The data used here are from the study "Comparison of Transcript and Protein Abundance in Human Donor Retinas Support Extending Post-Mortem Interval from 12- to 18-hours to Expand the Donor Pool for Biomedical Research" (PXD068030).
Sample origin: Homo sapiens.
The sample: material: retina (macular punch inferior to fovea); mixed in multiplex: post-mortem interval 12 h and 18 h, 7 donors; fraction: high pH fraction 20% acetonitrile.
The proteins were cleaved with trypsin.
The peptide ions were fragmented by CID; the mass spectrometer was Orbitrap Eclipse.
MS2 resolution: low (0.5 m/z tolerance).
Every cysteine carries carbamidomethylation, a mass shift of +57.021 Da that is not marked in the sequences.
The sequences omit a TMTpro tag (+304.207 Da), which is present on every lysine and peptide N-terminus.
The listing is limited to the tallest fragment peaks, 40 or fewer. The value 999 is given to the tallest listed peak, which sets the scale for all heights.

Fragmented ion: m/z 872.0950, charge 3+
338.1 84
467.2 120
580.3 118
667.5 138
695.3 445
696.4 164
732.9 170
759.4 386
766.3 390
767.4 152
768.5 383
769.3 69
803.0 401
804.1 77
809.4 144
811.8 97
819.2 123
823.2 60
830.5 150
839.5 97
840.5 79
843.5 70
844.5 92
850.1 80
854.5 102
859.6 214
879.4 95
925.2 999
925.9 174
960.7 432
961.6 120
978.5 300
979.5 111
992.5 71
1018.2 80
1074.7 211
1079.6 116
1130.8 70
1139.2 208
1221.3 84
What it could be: {"NSNEQTPEEMASLIADLEYR": "very likely"}
Modified residues: only the fixed ones
Mass error: +3.0 ppm
Intensity explained: 80%
Bonds covered: 11 of 19
From protein: DNA ligase 4 (LIG4, P49917)
Organism: Homo sapiens
Observed mass: 2613.263 Da
Labelled peaks:
338.1 84 y2
467.2 120 y3
580.3 118 y4
667.5 138 b9++
695.3 445 y5
696.4 164 y5 isotope
732.9 170 b10++
759.4 386 b11-H2O++
766.3 390 y6
767.4 152 y6 isotope
768.5 383 b11++
769.3 69 n/a
803.0 401 b12-H2O++
804.1 77 n/a
809.4 144 n/a
811.8 97 b12++
819.2 123 y14++
823.2 60 n/a
830.5 150 n/a
839.5 97 n/a
840.5 79 n/a
843.5 70 n/a
844.5 92 n/a
850.1 80 n/a
854.5 102 n/a
859.6 214 b13-H2O++ or b5-H2O
879.4 95 y7
925.2 999 b14++
925.9 174 n/a
960.7 432 b15++
961.6 120 n/a
978.5 300 b6
979.5 111 b6 isotope
992.5 71 y8
1018.2 80 b16++
1074.7 211 b17++
1079.6 116 y9
1130.8 70 n/a
1139.2 208 b18++
1221.3 84 n/a